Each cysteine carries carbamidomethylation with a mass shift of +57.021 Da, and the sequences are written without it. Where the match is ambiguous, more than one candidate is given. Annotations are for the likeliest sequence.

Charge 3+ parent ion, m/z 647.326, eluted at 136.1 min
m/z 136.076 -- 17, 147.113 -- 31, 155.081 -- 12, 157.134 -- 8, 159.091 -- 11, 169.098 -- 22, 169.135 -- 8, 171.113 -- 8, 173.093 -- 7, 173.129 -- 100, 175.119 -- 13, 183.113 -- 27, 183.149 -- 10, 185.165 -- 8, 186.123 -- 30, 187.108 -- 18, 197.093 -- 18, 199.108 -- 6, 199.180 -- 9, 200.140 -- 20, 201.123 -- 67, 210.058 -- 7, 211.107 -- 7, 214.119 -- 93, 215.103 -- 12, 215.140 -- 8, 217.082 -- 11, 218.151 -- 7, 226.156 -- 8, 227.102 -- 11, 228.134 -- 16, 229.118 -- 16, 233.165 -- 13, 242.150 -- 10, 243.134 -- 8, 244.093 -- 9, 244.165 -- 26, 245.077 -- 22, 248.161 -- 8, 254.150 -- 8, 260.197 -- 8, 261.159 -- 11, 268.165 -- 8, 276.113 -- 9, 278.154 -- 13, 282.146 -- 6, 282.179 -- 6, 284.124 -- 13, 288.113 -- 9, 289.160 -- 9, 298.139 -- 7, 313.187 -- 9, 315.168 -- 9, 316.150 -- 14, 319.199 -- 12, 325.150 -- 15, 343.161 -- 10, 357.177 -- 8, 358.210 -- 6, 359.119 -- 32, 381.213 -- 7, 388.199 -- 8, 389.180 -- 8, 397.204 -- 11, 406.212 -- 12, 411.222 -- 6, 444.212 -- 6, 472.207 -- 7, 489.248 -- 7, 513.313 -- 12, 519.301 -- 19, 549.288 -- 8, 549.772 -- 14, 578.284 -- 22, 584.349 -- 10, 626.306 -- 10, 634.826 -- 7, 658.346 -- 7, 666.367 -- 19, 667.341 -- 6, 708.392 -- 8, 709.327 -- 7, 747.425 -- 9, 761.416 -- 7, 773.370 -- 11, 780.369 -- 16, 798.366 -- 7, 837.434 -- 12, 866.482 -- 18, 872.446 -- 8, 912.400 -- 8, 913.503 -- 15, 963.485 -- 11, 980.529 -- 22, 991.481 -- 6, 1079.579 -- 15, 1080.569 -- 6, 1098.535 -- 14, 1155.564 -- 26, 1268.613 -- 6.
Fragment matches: y(1) = 147.113 | y(2) = 244.165 | y(3) = 358.210 | y(4) = 489.248 | y(5) = 626.306 | y(6) = 773.370 | y(7) = 872.446 | y(9) = 1098.535 | y(9)²⁺ = 549.772 | y(10) = 1155.564 | y(10)²⁺ = 578.284 | y(11)²⁺ = 634.826 | b(2) = 201.123 | b(3) = 316.150 | y(2)-H2O = 226.156 | b(2)-H2O = 183.113 | b(3)-H2O = 298.139 | a(2) = 173.129 | internal LGP = 268.165 | internal GPE = 284.124 | internal ENL = 357.177 | internal DEN = 359.119 | internal LDEN = 472.207
Peptide matches:
* SLDENLLGPEVFHMNPK - 99%
Modifications: none; Chemical formula: C86H134N22O27S; Calculated monoisotopic mass: 1938.9509 Da; Explained intensity: 34%; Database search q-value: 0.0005; From protein: Calponin-homology (CH) domain-containing protein (cpt-2, G5ECS9); Residues: 158-174; Stretches of unproven order: S1-L2, E4-L6, P9-E10
Probable co-eluting peptide: VNVNSLFLQMK, charge 2, m/z 646.86; its peaks: b(2) = 214.119 | y(2) = 278.154 | b(3) = 313.187 | y(3) = 406.212 | y(5) = 666.367 | y(7) = 866.482 | y(8) = 980.529

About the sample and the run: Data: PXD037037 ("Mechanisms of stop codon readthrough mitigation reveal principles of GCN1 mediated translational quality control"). Species in the dataset: Caenorhabditis elegans and Homo sapiens. Digestion: trypsin. MS/MS on Q Exactive HF, fragmentation by HCD.